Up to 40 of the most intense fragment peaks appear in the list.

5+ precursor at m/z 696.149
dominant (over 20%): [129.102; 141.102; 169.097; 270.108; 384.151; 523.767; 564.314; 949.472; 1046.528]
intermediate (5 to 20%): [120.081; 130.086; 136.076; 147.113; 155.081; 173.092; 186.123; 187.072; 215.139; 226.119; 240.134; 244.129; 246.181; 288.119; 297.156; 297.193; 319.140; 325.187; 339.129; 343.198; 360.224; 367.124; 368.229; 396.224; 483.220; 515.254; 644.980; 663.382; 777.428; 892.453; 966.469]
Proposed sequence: APAGVTTEVKSVEMHHEQLTEGVPGDNVGFNVK [fairly high, 90%]
Mods: none; Theoretical neutral mass: 3475.7042 Da; Explained intensity: 88%; Backbone bonds with an ion: 14 of 32; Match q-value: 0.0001; Specificity: one end was not made by the enzyme; Order not fixed by the main ion series: A1-P2, T6-Q18, L19-V23, G29-F30
Fragment assignments:
147.113 y1 +K
246.181 y2 +V
360.224 y3 +N
564.314 y5 +GF
663.382 y6 +V
777.428 y7 +N
892.453 y8 +D
949.472 y9 +G
1046.528 y10 +P
523.767 y10++
169.097 b2 +AP
240.134 b3 +A
297.156 b4 +G
396.224 b5 +V
966.469 b18++
129.102 y1-H2O
130.086 y1-NH3
343.198 y3-NH3
515.254 y10-NH3++
141.102 a2
368.229 a5
155.081 int PG
187.072 int EG
215.139 int LT
226.119 int PAG
270.108 int PGD
288.119 int TEG
319.140 int GFN
325.187 int PAGV
384.151 int PGDN
483.220 int PGDNV
120.081 imm(F)

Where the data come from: The sample: organism: Alternaria alternata; material: resting conidia. The proteins were cleaved with trypsin. The spectra were recorded on Q Exactive.